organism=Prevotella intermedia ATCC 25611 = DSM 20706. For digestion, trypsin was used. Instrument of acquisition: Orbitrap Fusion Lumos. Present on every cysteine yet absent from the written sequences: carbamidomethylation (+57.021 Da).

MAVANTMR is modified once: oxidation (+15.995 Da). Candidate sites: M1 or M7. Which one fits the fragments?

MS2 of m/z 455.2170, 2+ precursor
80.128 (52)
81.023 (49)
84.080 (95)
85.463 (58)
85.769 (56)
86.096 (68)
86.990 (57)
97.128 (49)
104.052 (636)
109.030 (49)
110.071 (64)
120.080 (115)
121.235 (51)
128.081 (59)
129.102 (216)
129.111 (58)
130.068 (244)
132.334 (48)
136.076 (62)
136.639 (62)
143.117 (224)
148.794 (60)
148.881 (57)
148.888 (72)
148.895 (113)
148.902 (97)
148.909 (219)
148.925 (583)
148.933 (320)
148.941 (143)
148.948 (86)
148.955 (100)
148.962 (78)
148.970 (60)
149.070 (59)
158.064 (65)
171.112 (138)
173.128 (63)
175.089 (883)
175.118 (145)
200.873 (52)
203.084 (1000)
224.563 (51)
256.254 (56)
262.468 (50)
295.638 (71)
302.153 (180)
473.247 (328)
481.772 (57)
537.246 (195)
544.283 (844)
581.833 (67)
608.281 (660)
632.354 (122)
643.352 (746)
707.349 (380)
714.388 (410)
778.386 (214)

The site of modification is M7; the peptide is MAVANTM[Oxidation]R. Placement on M7 fits b2 at 203.084, y5 at 608.281 and y6 at 707.349; placement on M1 does not.

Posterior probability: 99%
Peak labels:
104.052,Imm-M
175.089,a2
175.118,y1
203.084,b2
295.638,y5-H2O++
302.153,b3
473.247,y4-CH4SO
537.246,y4
544.283,y5-CH4SO
608.281,y5
643.352,y6-CH4SO
707.349,y6
714.388,y7-CH4SO
778.386,y7